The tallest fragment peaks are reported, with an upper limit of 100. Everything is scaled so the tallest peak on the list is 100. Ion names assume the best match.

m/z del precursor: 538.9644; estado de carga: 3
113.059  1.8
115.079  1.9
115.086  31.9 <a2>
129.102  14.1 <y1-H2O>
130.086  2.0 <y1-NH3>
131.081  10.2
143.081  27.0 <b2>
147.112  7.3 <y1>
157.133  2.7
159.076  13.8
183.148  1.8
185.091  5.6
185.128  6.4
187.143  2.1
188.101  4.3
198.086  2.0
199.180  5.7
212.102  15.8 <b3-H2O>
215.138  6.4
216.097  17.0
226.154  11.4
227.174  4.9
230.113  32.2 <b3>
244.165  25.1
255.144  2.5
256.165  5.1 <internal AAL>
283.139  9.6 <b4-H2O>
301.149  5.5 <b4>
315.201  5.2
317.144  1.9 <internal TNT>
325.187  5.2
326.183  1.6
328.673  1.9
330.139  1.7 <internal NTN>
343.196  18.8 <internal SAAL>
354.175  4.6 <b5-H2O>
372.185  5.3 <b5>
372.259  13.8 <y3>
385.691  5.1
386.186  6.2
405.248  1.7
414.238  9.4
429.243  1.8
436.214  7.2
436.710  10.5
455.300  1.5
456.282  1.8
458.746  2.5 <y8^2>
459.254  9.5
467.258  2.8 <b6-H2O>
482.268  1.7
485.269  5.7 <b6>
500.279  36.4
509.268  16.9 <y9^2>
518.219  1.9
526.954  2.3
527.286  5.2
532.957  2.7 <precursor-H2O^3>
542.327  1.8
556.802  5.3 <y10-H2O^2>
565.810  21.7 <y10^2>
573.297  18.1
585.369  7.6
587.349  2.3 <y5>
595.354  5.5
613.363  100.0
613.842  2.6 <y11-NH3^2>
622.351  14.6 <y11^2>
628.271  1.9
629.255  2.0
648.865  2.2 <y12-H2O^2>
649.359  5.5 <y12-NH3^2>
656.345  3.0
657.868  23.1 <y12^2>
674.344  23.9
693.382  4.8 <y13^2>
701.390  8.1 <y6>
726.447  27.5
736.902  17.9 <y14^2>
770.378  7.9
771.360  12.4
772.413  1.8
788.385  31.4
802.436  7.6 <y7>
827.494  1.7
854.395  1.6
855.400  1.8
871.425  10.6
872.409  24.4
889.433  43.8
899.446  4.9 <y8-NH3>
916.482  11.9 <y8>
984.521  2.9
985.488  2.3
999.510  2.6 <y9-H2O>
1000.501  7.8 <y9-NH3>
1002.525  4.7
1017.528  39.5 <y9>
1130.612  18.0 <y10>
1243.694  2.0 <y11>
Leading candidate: AASAALITNTNSQPKK - fairly confident
Matched intensity: 43%
Backbone bonds with an ion: 12 of 15
Precursor neutral mass: 1613.871 Da
Order taken from the database: S12-Q13, P14-K15

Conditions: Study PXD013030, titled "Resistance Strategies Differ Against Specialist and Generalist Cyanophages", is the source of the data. Recorded for this sample: organism: Synechococcus; treatment: cyanophage infection. The proteins underwent trypsin digestion. Precursors were fragmented using HCD; instrument: Q Exactive.